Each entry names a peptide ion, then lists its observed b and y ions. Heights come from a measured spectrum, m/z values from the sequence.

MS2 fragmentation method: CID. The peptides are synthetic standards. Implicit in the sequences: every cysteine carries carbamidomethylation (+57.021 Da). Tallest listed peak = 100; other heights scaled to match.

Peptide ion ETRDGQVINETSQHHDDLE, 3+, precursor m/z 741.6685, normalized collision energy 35
687.306 100 "b6"
786.374 82 "b7"
981.930 82 "b17(2+)"
899.458 54 "b8"
1038.473 46 "b18(2+)"
924.417 41 "b16(2+)"
980.407 38 "y8"
1081.454 34 "y9"
1324.540 31 "y11"
729.845 31 "b13(2+)"
866.904 31 "b15(2+)"
765.316 21 "y6"
541.231 21 "y9(2+)"
628.257 19 "y5"
1013.501 19 "b9"
861.390 17 "y15(2+)"
798.374 17 "b14(2+)"
1142.544 17 "b10"
662.774 15 "y11(2+)"
1210.497 14 "y10"
622.299 11 "b11(2+)"
571.775 10 "b10(2+)"
502.226 10 "b4"
490.707 9 "y8(2+)"
261.145 8 "y2"
893.375 8 "y7"
918.903 7 "y16(2+)"
507.254 7 "b9(2+)"
665.815 6 "b12(2+)"
1047.478 6 "y18(2+)"
719.316 6 "y12(2+)"
393.691 6 "b7(2+)"
605.752 6 "y10(2+)"
387.199 5 "b3"
559.247 4 "b5"
450.233 4 "b8(2+)"
344.156 4 "b6(2+)"
1437.624 4 "y12"
1243.591 4 "b11"
376.171 4 "y3"
1458.682 3 "b13"
491.198 3 "y4"
1330.623 2 "b12"
447.191 1 "y7(2+)"
1595.741 1 "b14"
280.127 1 "b5(2+)"
231.098 1 "b2"
314.632 1 "y5(2+)"
1732.800 1 "b15"
1536.693 1 "y13"

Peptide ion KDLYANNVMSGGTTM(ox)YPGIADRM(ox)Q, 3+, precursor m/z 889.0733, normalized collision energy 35
903.435 100 "y8"
1260.072 82 "b23(2+)"
1186.554 49 "b22(2+)"
636.277 45 "y5"
874.376 38 "y16(2+)"
452.221 31 "y8(2+)"
1066.499 28 "y9"
1015.471 25 "b19(2+)"
800.361 24 "b15(2+)"
565.240 21 "y4"
806.383 21 "y7"
1049.508 21 "b9"
808.856 17 "y15(2+)"
1050.990 17 "b20(2+)"
765.340 16 "y14(2+)"
918.468 14 "b8"
1213.534 13 "y10"
819.400 12 "b7"
533.753 12 "y9(2+)"
749.361 11 "y6"
1073.472 10 "y20(2+)"
1136.541 9 "b10"
591.314 8 "b5"
1108.504 8 "b21(2+)"
958.930 8 "b18(2+)"
1762.777 8 "b16"
1250.583 7 "b12"
657.794 7 "y11(2+)"
923.910 7 "y17(2+)"
450.213 7 "y3"
520.277 6 "b4"
708.318 6 "y12(2+)"
736.829 6 "y13(2+)"
607.271 6 "y10(2+)"
726.843 6 "b14(2+)"
980.932 5 "y18(2+)"
1269.059 5 "y23(2+)"
1351.631 5 "b13"
1314.582 4 "y11"
1599.714 4 "b15"
930.419 4 "b17(2+)"
676.319 4 "b13(2+)"
357.213 4 "b3"
294.112 4 "y2"
1193.562 4 "b11"
881.892 3 "b16(2+)"
705.357 3 "b6"
1155.003 3 "y21(2+)"
597.285 2 "b11(2+)"
1415.629 2 "y12"
1452.679 2 "b14"
1529.672 2 "y14"
283.124 1 "y4(2+)"
1616.704 1 "y15"
1472.651 1 "y13"
1747.745 1 "y16"
296.160 1 "b5(2+)"
410.203 1 "b7(2+)"
353.182 1 "b6(2+)"
375.184 1 "y6(2+)"

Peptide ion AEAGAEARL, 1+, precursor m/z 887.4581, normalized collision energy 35
687.378 100 "y7"
359.240 24 "y3"
756.363 19 "b8"
529.225 3 "b6"
400.183 3 "b5"
616.341 3 "y6"
600.262 3 "b7"
329.146 2 "b4"
488.283 1 "y4"
816.421 1 "y8"
272.124 1 "b3"
559.320 1 "y5"
288.203 1 "y2"

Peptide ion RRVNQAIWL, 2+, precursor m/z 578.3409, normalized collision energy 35
512.794 100 "b8(2+)"
419.754 73 "b7(2+)"
363.212 41 "b6(2+)"
318.181 24 "y2"
838.501 18 "b7"
313.210 12 "b2"
327.693 12 "b5(2+)"
431.265 7 "y3"
526.321 5 "b4"
725.417 5 "b6"
999.573 4 "y8"
412.278 3 "b3"
654.379 2 "b5"
1024.580 1 "b8"
263.664 1 "b4(2+)"
500.290 1 "y8(2+)"
744.404 1 "y6"
843.472 1 "y7"
630.361 1 "y5"

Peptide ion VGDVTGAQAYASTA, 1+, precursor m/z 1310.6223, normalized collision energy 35
1033.495 100 "b11"
962.458 71 "b10"
1221.575 46 "b13"
799.394 37 "b9"
1120.527 36 "b12"
728.357 17 "b8"
940.437 13 "y10"
711.331 9 "y7"
782.368 6 "y8"
839.389 6 "y9"
600.299 4 "b7"
512.235 4 "y5"
583.272 4 "y6"
1039.505 3 "y11"
1154.532 1 "y12"
1211.554 1 "y13"
529.262 1 "b6"
472.240 1 "b5"

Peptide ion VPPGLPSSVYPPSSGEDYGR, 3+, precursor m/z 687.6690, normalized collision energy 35
532.736 100 "y10(2+)"
997.535 48 "b10"
834.472 20 "b9"
932.939 19 "y18(2+)"
614.267 12 "y11(2+)"
1064.464 10 "y10"
967.412 8 "y9"
799.360 6 "y15(2+)"
464.287 5 "b5"
870.359 3 "y8"
783.327 2 "y7"
395.204 2 "y3"
696.295 2 "y6"
435.683 2 "y8(2+)"
639.273 2 "y5"
735.404 1 "b8"
663.802 1 "y12(2+)"
981.466 1 "y19(2+)"
510.231 1 "y4"
561.340 1 "b6"
484.209 1 "y9(2+)"
1227.528 1 "y11"
1191.641 1 "b12"
351.203 1 "b4"
855.902 1 "y16(2+)"
707.318 1 "y13(2+)"
197.128 1 "b2"
1094.588 1 "b11"
1278.673 1 "b13"
348.651 1 "y6(2+)"
320.140 1 "y5(2+)"
232.140 1 "y2"
294.181 1 "b3"
198.106 1 "y3(2+)"

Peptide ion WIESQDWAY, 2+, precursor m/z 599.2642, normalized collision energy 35
1016.447 100 "b8"
182.081 37 "y1"
945.410 28 "b7"
554.225 24 "y4"
644.304 22 "b5"
253.118 16 "y2"
759.331 12 "b6"
769.315 11 "y6"
429.213 10 "b3"
439.198 8 "y3"
516.245 6 "b4"
898.358 5 "y7"
300.171 4 "b2"
682.283 3 "y5"
1011.442 1 "y8"

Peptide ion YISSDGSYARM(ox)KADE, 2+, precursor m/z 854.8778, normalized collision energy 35
781.351 100 "b14(2+)"
716.804 59 "y13(2+)"
1143.510 42 "y10"
723.838 39 "b13(2+)"
836.393 35 "y7"
1432.601 16 "y13"
765.356 15 "y6"
566.246 13 "b5"
1100.501 13 "b10"
572.259 12 "y10(2+)"
673.288 10 "y12(2+)"
688.319 10 "b12(2+)"
773.346 8 "y14(2+)"
999.456 8 "y8"
277.155 6 "b2"
1086.488 4 "y9"
1258.537 4 "y11"
1247.536 4 "b11"
1345.569 4 "y12"
364.187 4 "b3"
609.255 4 "y5"
462.219 3 "y4"
629.772 3 "y11(2+)"
1375.631 2 "b12"
944.400 2 "b9"
623.267 2 "b6"
710.299 2 "b7"
873.362 2 "b8"
624.272 1 "b11(2+)"
334.124 1 "y3"
500.232 1 "y8(2+)"
451.219 1 "b4"
1545.685 1 "y14"
263.087 1 "y2"
1561.695 1 "b14"

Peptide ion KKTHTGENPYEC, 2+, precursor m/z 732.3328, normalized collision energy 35
643.312 100 "b11(2+)"
896.458 24 "b8"
568.207 19 "y4"
668.285 17 "y11(2+)"
782.416 12 "b7"
1285.617 10 "b11"
578.791 10 "b10(2+)"
969.362 9 "y8"
1156.575 8 "b10"
604.238 6 "y10(2+)"
868.314 6 "y7"
1335.563 5 "y11"
495.304 5 "b4"
1106.421 5 "y9"
308.091 4 "y2"
653.373 3 "b6"
497.259 3 "b9(2+)"
471.154 3 "y3"
1207.468 3 "y10"
811.293 3 "y6"
358.245 3 "b3"
448.733 2 "b8(2+)"
993.511 2 "b9"
257.197 1 "b2"